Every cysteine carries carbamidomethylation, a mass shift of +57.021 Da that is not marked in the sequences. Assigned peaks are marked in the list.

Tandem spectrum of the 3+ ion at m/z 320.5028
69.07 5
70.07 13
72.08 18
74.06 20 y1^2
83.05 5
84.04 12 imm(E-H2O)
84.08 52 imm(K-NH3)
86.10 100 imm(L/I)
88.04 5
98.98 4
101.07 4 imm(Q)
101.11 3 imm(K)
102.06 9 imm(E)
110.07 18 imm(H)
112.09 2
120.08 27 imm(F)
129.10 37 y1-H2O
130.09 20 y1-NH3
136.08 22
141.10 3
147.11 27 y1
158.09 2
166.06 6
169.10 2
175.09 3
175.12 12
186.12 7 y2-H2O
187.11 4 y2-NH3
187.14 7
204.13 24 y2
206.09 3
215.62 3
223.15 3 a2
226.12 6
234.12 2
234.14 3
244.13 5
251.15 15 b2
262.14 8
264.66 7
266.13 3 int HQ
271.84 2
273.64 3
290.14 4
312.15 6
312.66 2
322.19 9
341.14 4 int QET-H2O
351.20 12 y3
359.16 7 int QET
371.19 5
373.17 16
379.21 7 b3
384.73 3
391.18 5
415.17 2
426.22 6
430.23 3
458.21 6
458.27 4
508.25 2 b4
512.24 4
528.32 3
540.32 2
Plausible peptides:
1. IHQETFGK, 0.99
Modifications: none | Theoretical neutral mass: 958.4872 Da | Precursor error: -0.7 ppm

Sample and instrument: The sample material stems from Mus musculus. Anti-Anks3 immunoprecipitation with Protein G magnetic beads; SDS-PAGE, 75 kDa band excised, in-gel reduction, alkylation and trypsin digestion; nanoACQUITY C18 nanoLC, Orbitrap HCD MS/MS, label-free quantitation, triplicate injections. Protein digestion was performed with trypsin. Acquired on Q Exactive Plus.